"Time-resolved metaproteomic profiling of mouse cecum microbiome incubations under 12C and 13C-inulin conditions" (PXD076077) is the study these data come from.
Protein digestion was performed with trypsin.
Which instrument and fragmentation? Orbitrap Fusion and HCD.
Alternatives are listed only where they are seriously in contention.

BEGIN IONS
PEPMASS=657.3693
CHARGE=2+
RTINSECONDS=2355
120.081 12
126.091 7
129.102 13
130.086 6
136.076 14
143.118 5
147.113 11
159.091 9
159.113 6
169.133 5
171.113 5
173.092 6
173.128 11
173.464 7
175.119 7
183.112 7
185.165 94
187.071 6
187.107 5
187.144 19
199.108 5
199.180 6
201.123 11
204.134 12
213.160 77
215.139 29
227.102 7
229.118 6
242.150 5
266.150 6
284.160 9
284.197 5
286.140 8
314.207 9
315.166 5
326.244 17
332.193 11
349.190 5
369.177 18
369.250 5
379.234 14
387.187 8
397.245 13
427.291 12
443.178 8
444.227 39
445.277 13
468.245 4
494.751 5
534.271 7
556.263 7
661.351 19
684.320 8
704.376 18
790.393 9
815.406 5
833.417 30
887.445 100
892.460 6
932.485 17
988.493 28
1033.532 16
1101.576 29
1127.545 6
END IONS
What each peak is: {"y1 +K": 147.113, "y2 +G": 204.134, "y3 +Q": 332.193, "y4 +I": 445.277, "y6 +SE": 661.351, "y7 +E": 790.393, "y8 +P": 887.445, "y8^2": 444.227, "y9 +T": 988.493, "y9^2": 494.751, "y10 +L": 1101.576, "b2 +LV": 213.160, "b3 +L": 326.244, "b4 +T": 427.291, "y1-18": 129.102, "y1-17": 130.086, "y2-17": 187.107, "y3-17": 315.166, "y7-17^2": 387.187, "a2": 185.165, "TP-28 internal": 171.113, "LT-28 internal": 187.144, "TP internal": 199.108, "LT internal": 215.139, "PE internal": 227.102, "IQ internal": 242.150, "VLT internal": 314.207, "PESE internal": 443.178, "PESEI internal": 556.263, "PESEIQ internal": 684.320}
What it could be: {"LVLTPESEIQGK": "uncertain", "LVLTPESELQGK": "uncertain"}